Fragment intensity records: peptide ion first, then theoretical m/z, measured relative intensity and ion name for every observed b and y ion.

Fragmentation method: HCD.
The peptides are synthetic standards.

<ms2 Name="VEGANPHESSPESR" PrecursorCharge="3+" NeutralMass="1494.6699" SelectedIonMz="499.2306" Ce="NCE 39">
<ions>
  <Peak mz="175.119" ab="150" label="y1"/>
  <Peak mz="229.118" ab="256" label="b2"/>
  <Peak mz="262.151" ab="550" label="y2"/>
  <Peak mz="286.140" ab="33" label="b3"/>
  <Peak mz="464.710" ab="743" label="y8++"/>
  <Peak mz="471.220" ab="88" label="b5"/>
  <Peak mz="488.246" ab="269" label="y4"/>
  <Peak mz="504.723" ab="47" label="b10++"/>
  <Peak mz="513.236" ab="804" label="y9++"/>
  <Peak mz="570.257" ab="65" label="y10++"/>
  <Peak mz="575.278" ab="134" label="y5"/>
  <Peak mz="634.287" ab="236" label="y12++"/>
  <Peak mz="662.310" ab="664" label="y6"/>
  <Peak mz="698.808" ab="124" label="y13++"/>
  <Peak mz="791.353" ab="999" label="y7"/>
  <Peak mz="928.412" ab="324" label="y8"/>
  <Peak mz="1008.438" ab="30" label="b10"/>
  <Peak mz="1025.465" ab="432" label="y9"/>
  <Peak mz="1139.508" ab="27" label="y10"/>
</ions>
</ms2>

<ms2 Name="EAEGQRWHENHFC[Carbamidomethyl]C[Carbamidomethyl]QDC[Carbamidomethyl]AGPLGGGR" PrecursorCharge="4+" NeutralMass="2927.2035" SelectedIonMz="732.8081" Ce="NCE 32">
<ions>
  <Peak mz="175.119" ab="117" label="y1"/>
  <Peak mz="201.087" ab="49" label="b2"/>
  <Peak mz="278.664" ab="448" label="y6++"/>
  <Peak mz="289.162" ab="105" label="y3"/>
  <Peak mz="307.174" ab="113" label="y7++"/>
  <Peak mz="346.183" ab="796" label="y4"/>
  <Peak mz="422.708" ab="25" label="y9++"/>
  <Peak mz="459.267" ab="412" label="y5"/>
  <Peak mz="497.728" ab="42" label="b8++"/>
  <Peak mz="556.320" ab="820" label="y6"/>
  <Peak mz="613.342" ab="999" label="y7"/>
  <Peak mz="614.579" ab="105" label="b14+++"/>
  <Peak mz="619.271" ab="44" label="b10++"/>
  <Peak mz="671.311" ab="29" label="b6"/>
  <Peak mz="684.379" ab="501" label="y8"/>
  <Peak mz="687.800" ab="109" label="b11++"/>
  <Peak mz="695.608" ab="212" label="b16+++"/>
  <Peak mz="761.335" ab="104" label="b12++"/>
  <Peak mz="841.350" ab="100" label="b13++"/>
  <Peak mz="844.409" ab="186" label="y9"/>
  <Peak mz="921.365" ab="97" label="b14++"/>
  <Peak mz="959.436" ab="108" label="y10"/>
  <Peak mz="985.394" ab="100" label="b15++"/>
  <Peak mz="994.449" ab="61" label="b8"/>
  <Peak mz="1042.908" ab="298" label="b16++"/>
  <Peak mz="1122.923" ab="61" label="b17++"/>
  <Peak mz="1186.953" ab="97" label="b19++"/>
</ions>
</ms2>

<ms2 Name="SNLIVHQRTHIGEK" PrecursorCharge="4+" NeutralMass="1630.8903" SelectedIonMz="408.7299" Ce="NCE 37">
<ions>
  <Peak mz="147.113" ab="999" label="y1"/>
  <Peak mz="202.082" ab="504" label="b2"/>
  <Peak mz="315.166" ab="96" label="b3"/>
  <Peak mz="333.177" ab="699" label="y3"/>
  <Peak mz="369.200" ab="162" label="y9+++"/>
  <Peak mz="446.261" ab="137" label="y4"/>
  <Peak mz="484.767" ab="291" label="y8++"/>
  <Peak mz="553.297" ab="633" label="y9++"/>
  <Peak mz="602.831" ab="451" label="y10++"/>
  <Peak mz="659.373" ab="94" label="y11++"/>
  <Peak mz="840.469" ab="122" label="y7"/>
  <Peak mz="968.527" ab="126" label="y8"/>
</ions>
</ms2>

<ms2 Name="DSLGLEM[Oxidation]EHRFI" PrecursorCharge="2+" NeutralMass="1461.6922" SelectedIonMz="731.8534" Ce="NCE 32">
<ions>
  <Peak mz="132.102" ab="35" label="y1"/>
  <Peak mz="203.066" ab="423" label="b2"/>
  <Peak mz="279.170" ab="126" label="y2"/>
  <Peak mz="316.150" ab="207" label="b3"/>
  <Peak mz="373.172" ab="999" label="b4"/>
  <Peak mz="424.708" ab="79" label="y6++"/>
  <Peak mz="435.271" ab="673" label="y3"/>
  <Peak mz="486.256" ab="197" label="b5"/>
  <Peak mz="489.229" ab="174" label="y7++"/>
  <Peak mz="545.771" ab="258" label="y8++"/>
  <Peak mz="572.330" ab="800" label="y4"/>
  <Peak mz="574.282" ab="813" label="y9++"/>
  <Peak mz="592.772" ab="323" label="b10++"/>
  <Peak mz="615.298" ab="96" label="b6"/>
  <Peak mz="630.824" ab="511" label="y10++"/>
  <Peak mz="666.306" ab="176" label="b11++"/>
  <Peak mz="674.340" ab="303" label="y11++"/>
  <Peak mz="701.373" ab="381" label="y5"/>
  <Peak mz="848.408" ab="375" label="y6"/>
  <Peak mz="891.376" ab="29" label="b8"/>
  <Peak mz="977.451" ab="647" label="y7"/>
  <Peak mz="1028.435" ab="55" label="b9"/>
  <Peak mz="1090.535" ab="188" label="y8"/>
  <Peak mz="1147.556" ab="589" label="y9"/>
  <Peak mz="1184.536" ab="18" label="b10"/>
  <Peak mz="1260.641" ab="31" label="y10"/>
</ions>
</ms2>

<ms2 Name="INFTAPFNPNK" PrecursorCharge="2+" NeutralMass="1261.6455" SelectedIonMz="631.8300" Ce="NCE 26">
<ions>
  <Peak mz="147.113" ab="20" label="y1"/>
  <Peak mz="228.134" ab="608" label="b2"/>
  <Peak mz="261.156" ab="12" label="y2"/>
  <Peak mz="358.208" ab="174" label="y3"/>
  <Peak mz="358.690" ab="22" label="y6++"/>
  <Peak mz="375.203" ab="169" label="b3"/>
  <Peak mz="394.208" ab="21" label="y7++"/>
  <Peak mz="472.251" ab="57" label="y4"/>
  <Peak mz="476.250" ab="65" label="b4"/>
  <Peak mz="518.267" ab="57" label="y9++"/>
  <Peak mz="547.287" ab="95" label="b5"/>
  <Peak mz="575.288" ab="28" label="y10++"/>
  <Peak mz="619.320" ab="20" label="y5"/>
  <Peak mz="716.373" ab="999" label="y6"/>
  <Peak mz="787.410" ab="451" label="y7"/>
  <Peak mz="791.409" ab="4" label="b7"/>
  <Peak mz="888.457" ab="514" label="y8"/>
  <Peak mz="905.452" ab="21" label="b8"/>
  <Peak mz="1035.526" ab="554" label="y9"/>
  <Peak mz="1149.569" ab="101" label="y10"/>
</ions>
</ms2>